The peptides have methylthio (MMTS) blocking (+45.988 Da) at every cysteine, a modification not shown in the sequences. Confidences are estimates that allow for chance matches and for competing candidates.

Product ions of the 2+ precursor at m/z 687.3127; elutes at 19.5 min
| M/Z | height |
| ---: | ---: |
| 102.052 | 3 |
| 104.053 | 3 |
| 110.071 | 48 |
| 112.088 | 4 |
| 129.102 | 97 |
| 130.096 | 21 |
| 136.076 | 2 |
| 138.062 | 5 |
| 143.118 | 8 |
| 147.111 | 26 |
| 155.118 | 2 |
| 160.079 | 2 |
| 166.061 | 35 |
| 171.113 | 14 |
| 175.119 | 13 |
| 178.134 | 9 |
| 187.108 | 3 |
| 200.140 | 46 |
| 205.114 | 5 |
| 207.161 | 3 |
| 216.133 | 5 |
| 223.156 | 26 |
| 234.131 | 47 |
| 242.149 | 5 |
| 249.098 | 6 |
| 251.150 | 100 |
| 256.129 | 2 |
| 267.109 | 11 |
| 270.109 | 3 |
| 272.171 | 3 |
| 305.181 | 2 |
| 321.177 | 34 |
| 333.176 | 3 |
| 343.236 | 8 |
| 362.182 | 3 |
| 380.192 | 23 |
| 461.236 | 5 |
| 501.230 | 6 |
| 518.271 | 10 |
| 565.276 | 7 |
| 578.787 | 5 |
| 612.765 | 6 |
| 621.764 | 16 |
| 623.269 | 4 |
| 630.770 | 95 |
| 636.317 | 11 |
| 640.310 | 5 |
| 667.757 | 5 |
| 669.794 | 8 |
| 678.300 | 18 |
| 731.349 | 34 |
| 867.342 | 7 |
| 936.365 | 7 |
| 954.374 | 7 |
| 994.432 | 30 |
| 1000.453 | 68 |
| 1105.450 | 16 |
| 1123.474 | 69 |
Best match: LHENEDESVSSK
Certainty: high, 99%
Also possible: -
Mods: none | Cleavages seen: 9 of 11 | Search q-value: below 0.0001 | Protein match: Serine/threonine-protein kinase Chk2 (CHEK2, A1EAT1) | Organism: Gallus gallus | Neutral mass: 1372.611 Da | Stretches of unproven order: N4-E5
Fragment matches: 110.071 immonium H | 129.102 y(1)-H2O | 147.111 y(1) | 187.108 int(SV) | 216.133 y(2)-H2O | 223.156 a(2) | 249.098 int(HE-H2O) | 251.150 b(2) | 267.109 int(HE) | 321.177 y(3) | 362.182 b(3)-H2O | 380.192 b(3) | 621.764 y(11)-H2O++ | 623.269 b(5) | 630.770 y(11)++ | 636.317 y(6) | 678.300 prec-H2O++ | 867.342 b(7) | 936.365 b(8)-H2O | 954.374 b(8) | 994.432 y(9) | 1105.450 y(10)-H2O | 1123.474 y(10)

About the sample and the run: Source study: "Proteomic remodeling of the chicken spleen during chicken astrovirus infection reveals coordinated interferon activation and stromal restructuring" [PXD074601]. Species of origin: Gallus gallus. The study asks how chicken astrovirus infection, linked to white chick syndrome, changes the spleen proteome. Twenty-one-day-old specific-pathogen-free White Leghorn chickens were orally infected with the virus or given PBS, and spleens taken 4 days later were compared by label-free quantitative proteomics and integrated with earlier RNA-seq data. Conditions of this sample: strain: specific-pathogen-free White Leghorn; material: spleen; time: 4 days post-infection. The protease used was trypsin. Data were collected on Q Exactive.